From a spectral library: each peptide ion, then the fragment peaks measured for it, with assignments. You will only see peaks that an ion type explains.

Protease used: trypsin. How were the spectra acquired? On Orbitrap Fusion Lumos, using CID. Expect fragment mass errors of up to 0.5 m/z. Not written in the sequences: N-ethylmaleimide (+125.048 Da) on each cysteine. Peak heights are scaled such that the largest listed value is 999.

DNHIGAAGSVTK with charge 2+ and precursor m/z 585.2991
• 248.19; 24 <y2>
• 349.07; 117 <b3-H2O>
• 367.11; 315 <b3>
• 368.30; 17 <b3 iso1>
• 433.98; 20 <y4>
• 452.14; 56 <a4>
• 462.08; 38 <b4-H2O>
• 463.17; 43 <b4-NH3>
• 470.60; 450 <y10++>
• 480.05; 334 <b4>
• 480.89; 11 <b4 iso1>
• 491.19; 63 <y5>
• 519.01; 67 <b5-H2O>
• 527.74; 335 <y11++>
• 536.98; 42 <b5>
• 562.24; 94 <y6>
• 576.47; 445 <parent-H2O++>
• 608.08; 44 <b6>
• 633.21; 56 <y7>
• 679.06; 52 <b7>
• 690.19; 999 <y8>
• 691.20; 32 <y8 iso1>
• 803.27; 330 <y9>
• 940.21; 36 <y10>
• 1023.50; 43 <b11>
P(correct): 0.99

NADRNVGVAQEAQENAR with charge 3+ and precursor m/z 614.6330
• 246.01; 76 <y2>
• 309.15; 43 <y5++>
• 360.12; 200 <y3>
• 405.09; 115 <b8-NH3++ or b8-H2O++>
• 409.19; 40 <y7++>
• 413.74; 132 <b8++>
• 449.21; 303 <b9++>
• 473.31; 184 <y8++>
• 489.11; 338 <y4>
• 508.53; 314 <y9++>
• 513.13; 371 <b10++>
• 577.60; 999 <b11++>
• 586.83; 69 <y11++>
• 604.73; 90 <b12-NH3++ or b12-H2O++>
• 670.25; 127 <b6>
• 671.11; 65 <b6 iso1>
• 677.18; 423 <b13++>
• 688.14; 559 <y6>
• 689.09; 71 <y6 iso1>
• 727.13; 102 <b7>
• 741.72; 344 <b14++>
• 798.73; 240 <b15++>
• 800.26; 67 <y7-NH3>
• 817.24; 409 <y7>
• 826.21; 444 <b8>
• 827.32; 52 <b8 iso1>
• 834.29; 275 <b16++>
• 897.41; 261 <b9>
• 945.41; 150 <y8>
• 1016.41; 136 <y9>
P(correct): 0.99